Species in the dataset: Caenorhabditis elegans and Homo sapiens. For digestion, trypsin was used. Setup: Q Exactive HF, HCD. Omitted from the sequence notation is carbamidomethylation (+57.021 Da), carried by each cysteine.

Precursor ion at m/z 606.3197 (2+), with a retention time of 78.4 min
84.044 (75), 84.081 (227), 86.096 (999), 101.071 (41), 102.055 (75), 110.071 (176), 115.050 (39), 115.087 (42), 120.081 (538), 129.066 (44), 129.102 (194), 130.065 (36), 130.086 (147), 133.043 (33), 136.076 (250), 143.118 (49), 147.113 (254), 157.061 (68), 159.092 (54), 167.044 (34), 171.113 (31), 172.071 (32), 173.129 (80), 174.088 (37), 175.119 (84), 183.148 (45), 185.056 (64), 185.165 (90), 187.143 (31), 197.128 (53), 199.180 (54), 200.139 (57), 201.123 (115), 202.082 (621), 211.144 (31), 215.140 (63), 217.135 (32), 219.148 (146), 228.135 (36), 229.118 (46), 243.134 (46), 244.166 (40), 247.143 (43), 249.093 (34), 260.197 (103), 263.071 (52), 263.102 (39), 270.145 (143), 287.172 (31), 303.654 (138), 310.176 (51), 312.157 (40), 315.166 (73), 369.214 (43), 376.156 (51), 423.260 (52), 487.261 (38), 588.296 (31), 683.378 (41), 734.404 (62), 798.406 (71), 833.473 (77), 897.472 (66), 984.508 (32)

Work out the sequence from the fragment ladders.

The 2+ precursor at m/z 606.3197 corresponds to a neutral mass of 1210.625 Da.

Take water plus a proton (19.018) as the start and read the y series from the C-terminus:
y1 147.113: +128.095 = K
y2 260.197: +113.084 = L/I
y3 423.260: +163.063 = Y
y5 683.378: +260.118 = possibly L/I + M(+15.99), or P + Y
y6 798.406: +115.028 = D
y7 897.472: +99.066 = V
Step from the final y ion to the whole peptide (MH+): 314.16 = possibly K + W

b ladder, starting at 1.007 for a proton, read from the N-terminus:
b2 202.082: +201.075 = possibly N + S
b3 315.166: +113.084 = L/I

The steps fix <gap 201.075>LVD<gap 260.118>YLK, where a mass stands for residues that they leave open. Mass does not tell L from I, so L stands for either.

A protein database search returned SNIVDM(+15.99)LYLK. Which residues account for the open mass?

SN weighs 201.075, for the gap of 201.075.
M(+15.99)L weighs 260.119, for the gap of 260.118.
Total: 1210.627 Da calculated, 1210.625 Da from the precursor.

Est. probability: 0.99
Ions assigned:
mz,ion
84.08,K-NH3 immonium
86.10,L/I immonium
129.10,y1-H2O
130.09,y1-NH3
136.08,Y immonium
147.11,y1
174.09,a2
185.06,b2-NH3
200.14,int(NI-CO)
202.08,b2
228.14,int(NI)
260.20,y2
263.07,int(DM(+15.99))
287.17,a3
315.17,b3
376.16,int(DM(+15.99)L)
423.26,y3
683.38,y5
734.40,y6-CH4SO
798.41,y6
833.47,y7-CH4SO
897.47,y7